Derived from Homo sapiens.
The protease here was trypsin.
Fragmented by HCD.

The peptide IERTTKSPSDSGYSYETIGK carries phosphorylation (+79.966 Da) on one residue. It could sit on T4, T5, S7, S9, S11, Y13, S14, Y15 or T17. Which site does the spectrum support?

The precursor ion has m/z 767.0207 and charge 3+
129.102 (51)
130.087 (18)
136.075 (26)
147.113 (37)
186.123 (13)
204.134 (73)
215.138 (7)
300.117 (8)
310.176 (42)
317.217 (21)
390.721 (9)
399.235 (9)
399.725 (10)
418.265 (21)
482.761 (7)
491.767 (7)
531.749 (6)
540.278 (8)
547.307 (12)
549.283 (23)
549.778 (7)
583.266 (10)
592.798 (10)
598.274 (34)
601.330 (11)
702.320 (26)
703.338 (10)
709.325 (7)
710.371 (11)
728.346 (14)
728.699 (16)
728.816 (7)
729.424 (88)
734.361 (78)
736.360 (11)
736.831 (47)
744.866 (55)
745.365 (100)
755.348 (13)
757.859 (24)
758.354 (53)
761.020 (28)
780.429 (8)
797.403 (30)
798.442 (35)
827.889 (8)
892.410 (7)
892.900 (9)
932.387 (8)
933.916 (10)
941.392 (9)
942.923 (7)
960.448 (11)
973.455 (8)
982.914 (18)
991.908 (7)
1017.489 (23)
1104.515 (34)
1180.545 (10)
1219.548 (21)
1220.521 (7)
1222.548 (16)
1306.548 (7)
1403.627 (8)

The modification must be on S7, not on T5, to fit b5 at 601.330 and b6 at 729.424. There is a fit between y13²⁺ at 702.320 and y13 at 1403.627 and S7, and none between y13²⁺ at 702.320 and y13 at 1403.627 and S9. The ions b5 at 601.330 and b6 at 729.424 fit S7 and not T4. The site turns out to be S7: IERTTKS[Phospho]PSDSGYSYETIGK.

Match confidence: high
What each peak is: 129.102 y1-H2O | 130.087 y1-NH3 | 136.075 Imm-Y | 147.113 y1 | 186.123 y2-H2O | 204.134 y2 | 215.138 a2 | 300.117 PSD internal | 317.217 y3 | 399.235 b3 | 399.725 b7-H3PO4²⁺ | 418.265 y4 | 491.767 b9-H3PO4²⁺ | 531.749 b9-H2O²⁺ | 547.307 y5 | 549.283 b10-H3PO4²⁺ | 592.798 b11-H3PO4²⁺ | 598.274 b10²⁺ | 601.330 b5 | 702.320 y13²⁺ | 710.371 y6 | 729.424 b6 | 734.361 parent-H3PO4³⁺ | 736.831 y14-H3PO4²⁺ | 761.020 parent-H2O³⁺ | 797.403 y7 | 798.442 b7-H3PO4 | 827.889 b15-H3PO4²⁺ | 892.410 b16-H3PO4²⁺ | 932.387 b16-H2O²⁺ | 941.392 b16²⁺ | 982.914 b17-H2O²⁺ | 1017.489 y9 | 1104.515 y10 | 1219.548 y11 | 1403.627 y13